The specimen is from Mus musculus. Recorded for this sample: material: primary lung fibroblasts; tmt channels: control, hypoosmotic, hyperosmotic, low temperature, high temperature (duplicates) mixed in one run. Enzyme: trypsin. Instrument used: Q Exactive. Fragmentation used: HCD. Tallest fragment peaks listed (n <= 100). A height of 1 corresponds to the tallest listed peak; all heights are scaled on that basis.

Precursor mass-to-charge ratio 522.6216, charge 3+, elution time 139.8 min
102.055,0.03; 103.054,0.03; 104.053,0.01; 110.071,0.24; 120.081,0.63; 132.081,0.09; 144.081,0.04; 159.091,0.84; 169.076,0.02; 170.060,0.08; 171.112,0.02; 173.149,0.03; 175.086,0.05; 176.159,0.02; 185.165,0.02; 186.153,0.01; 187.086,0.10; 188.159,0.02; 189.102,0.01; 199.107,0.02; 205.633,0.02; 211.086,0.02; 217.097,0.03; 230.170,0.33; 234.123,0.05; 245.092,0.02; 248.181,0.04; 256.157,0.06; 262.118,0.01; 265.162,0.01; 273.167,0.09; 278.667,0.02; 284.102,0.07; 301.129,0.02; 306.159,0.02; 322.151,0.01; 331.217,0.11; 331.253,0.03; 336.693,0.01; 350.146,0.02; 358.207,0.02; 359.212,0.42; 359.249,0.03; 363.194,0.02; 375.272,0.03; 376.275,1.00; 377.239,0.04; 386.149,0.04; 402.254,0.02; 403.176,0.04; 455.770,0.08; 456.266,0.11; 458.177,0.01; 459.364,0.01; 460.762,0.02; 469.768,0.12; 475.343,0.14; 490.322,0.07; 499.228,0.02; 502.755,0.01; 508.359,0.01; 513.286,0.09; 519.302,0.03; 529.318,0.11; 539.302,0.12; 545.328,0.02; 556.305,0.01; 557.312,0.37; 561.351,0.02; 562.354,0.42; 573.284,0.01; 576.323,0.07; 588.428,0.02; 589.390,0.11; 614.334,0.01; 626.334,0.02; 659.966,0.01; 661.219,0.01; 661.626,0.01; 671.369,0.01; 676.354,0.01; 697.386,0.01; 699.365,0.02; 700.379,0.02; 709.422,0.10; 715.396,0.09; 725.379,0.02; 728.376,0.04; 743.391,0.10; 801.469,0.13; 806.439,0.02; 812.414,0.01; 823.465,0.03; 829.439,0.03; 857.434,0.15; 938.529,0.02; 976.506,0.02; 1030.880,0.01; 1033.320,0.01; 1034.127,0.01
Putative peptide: (tmt)-EPTWNFWK(tmt) (confidence 99%)
Modifications: a TMT 6/10/11-plex tag on the N-terminus and a TMT 6/10/11-plex tag on K8
Elemental formula: C71[13C]8H110N14[15N]2O17
Theoretical neutral mass: 1564.8444 Da
Cleavages seen: 7 of 7
Protein's organism: Mus musculus
Order not shown by the fragments: none
Peak assignments:
ion	m/z
immonium E	102.055
immonium F	120.081
immonium W	159.091
int. PT-CO	171.112
int. PT	199.107
whole tag	230.170
int. NF-CO	234.123
int. NF	262.118
y2-NH3++	273.167
int. WN	301.129
a1	331.217
b1	359.212
y1-NH3	359.249
y1	376.275
b2	456.266
int. PTWN	499.228
a3	529.318
b3-H2O	539.302
y2-NH3	545.328
b3	557.312
y2	562.354
y3	709.422
a4	715.396
b4-H2O	725.379
b4	743.391
y4-NH3	806.439
y4	823.465
a5	829.439
b5	857.434